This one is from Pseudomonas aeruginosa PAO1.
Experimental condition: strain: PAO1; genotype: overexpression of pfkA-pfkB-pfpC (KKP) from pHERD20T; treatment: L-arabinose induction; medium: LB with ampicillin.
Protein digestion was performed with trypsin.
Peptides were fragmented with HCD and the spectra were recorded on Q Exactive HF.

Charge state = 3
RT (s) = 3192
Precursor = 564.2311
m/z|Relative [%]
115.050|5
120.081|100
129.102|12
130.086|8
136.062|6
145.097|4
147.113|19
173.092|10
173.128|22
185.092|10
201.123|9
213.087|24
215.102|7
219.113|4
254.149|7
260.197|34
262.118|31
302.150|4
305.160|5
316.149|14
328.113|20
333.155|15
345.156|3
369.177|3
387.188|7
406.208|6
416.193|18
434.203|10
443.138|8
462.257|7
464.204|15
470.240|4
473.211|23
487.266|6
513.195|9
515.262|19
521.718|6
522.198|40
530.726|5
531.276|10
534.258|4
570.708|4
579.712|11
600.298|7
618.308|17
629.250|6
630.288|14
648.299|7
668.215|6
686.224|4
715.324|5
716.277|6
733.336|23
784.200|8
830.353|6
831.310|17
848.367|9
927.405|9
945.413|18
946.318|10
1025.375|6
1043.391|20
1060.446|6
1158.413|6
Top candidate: GGFATVDPDDSS[+79.9663]SDIK (confidence 85%); or GGFATVDPDDSSS[+79.9663]DIK (confidence 10%)
Positional isomers that this scan does not fully resolve.
Modifications: phosphorylation on S12
Molecular formula: C67H104N17O32P
Matched intensity: 86%
Protein: Outer membrane protein OprG (oprG, Q9HWW1)
Protein positions: 36-51
Protein's organism: Pseudomonas aeruginosa
Residues whose order the peaks leave open: P8-D9, S13-D14
Interpreted peaks, taking the likeliest candidate:
  115.05 b2
  120.08 imm F
  129.10 y1-H2O
  130.09 y1-NH3
  145.10 internal-AT-CO
  147.11 y1
  173.09 internal-AT
  173.13 internal-TV-CO
  185.09 internal-DP-CO
  201.12 internal-TV
  213.09 internal-DP
  215.10 internal-VD
  219.11 internal-FA
  260.20 y2
  262.12 b3
  305.16 a4
  316.15 internal-TVD
  328.11 internal-DPD
  333.16 b4
  387.19 internal-ATVD
  406.21 a5
  416.19 b5-H2O
  434.20 b5
  443.14 internal-DPDD
  462.26 y4
  473.21 y9-H3PO4^2
  513.20 y9-H2O^2
  515.26 b6-H2O
  522.20 y9^2
  530.73 y10-H3PO4^2
  531.28 y5-H3PO4
  570.71 y10-H2O^2
  579.71 y10^2
  618.31 y6-H3PO4
  629.25 y5
  630.29 b7-H2O
  648.30 b7
  716.28 y6
  733.34 y7-H3PO4
  831.31 y7
  848.37 y8-H3PO4
  945.41 y9-H3PO4
  1025.38 y9-H2O
  1043.39 y9
  1060.45 y10-H3PO4
  1158.41 y10